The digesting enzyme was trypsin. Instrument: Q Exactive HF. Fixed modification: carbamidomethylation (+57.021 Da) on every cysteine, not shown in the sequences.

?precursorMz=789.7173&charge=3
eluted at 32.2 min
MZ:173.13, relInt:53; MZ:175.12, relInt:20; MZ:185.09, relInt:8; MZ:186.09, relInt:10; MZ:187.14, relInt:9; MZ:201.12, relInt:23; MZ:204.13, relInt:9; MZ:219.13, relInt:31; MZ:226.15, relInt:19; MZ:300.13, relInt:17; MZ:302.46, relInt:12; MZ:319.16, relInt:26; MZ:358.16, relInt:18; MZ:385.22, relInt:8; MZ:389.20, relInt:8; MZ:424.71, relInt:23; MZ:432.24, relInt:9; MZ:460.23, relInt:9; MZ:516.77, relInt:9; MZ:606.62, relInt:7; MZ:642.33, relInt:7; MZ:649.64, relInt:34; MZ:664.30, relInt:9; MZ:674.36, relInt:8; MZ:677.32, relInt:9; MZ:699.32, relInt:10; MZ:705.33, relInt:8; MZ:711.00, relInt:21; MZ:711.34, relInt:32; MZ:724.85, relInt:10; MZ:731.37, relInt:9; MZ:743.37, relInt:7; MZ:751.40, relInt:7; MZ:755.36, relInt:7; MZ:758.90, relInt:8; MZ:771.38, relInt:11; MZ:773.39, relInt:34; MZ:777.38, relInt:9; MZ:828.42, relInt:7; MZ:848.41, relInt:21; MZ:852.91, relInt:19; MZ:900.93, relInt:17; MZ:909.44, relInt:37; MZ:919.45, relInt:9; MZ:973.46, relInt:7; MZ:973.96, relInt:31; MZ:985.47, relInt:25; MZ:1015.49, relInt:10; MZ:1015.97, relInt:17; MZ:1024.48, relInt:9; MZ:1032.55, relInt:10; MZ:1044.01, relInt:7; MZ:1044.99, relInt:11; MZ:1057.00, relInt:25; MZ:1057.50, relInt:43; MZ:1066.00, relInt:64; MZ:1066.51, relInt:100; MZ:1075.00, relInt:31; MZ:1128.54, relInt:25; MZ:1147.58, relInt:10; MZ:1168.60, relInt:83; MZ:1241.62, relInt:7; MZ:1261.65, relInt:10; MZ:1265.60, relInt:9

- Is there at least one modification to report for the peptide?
  No modifications to list.

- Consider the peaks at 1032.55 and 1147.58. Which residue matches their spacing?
  The two peaks differ by 115.03; this matches aspartate (D), residue mass 115.03.

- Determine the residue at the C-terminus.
  Serine, symbol S.

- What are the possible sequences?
  - GEKPDHIAAIDKADNQNETTIS, probability 99%

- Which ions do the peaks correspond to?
  y2-H2O (201.12), y2 (219.13), internal-KP (226.15), b7²⁺ (389.20), b8²⁺ (424.71), b9²⁺ (460.23), b10²⁺ (516.77), b6 (664.30), y13²⁺ (724.85), b14²⁺ (731.37), b7 (777.38), b8 (848.41), b17-NH3²⁺ (900.93), b17²⁺ (909.44), b9 (919.45), b18²⁺ (973.96), b19-H2O²⁺ (1015.49), b19-NH3²⁺ (1015.97), b19²⁺ (1024.48), b10 (1032.55), b20-H2O²⁺ (1066.00), b20-NH3²⁺ (1066.51), b20²⁺ (1075.00), b11 (1147.58)

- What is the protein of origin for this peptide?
  protein O-GlcNAc transferase (A0A7M7LV60), residues 1099 to 1120; the same sequence is also encoded elsewhere (other genes: 4).

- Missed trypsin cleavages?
  1 skipped, after K12.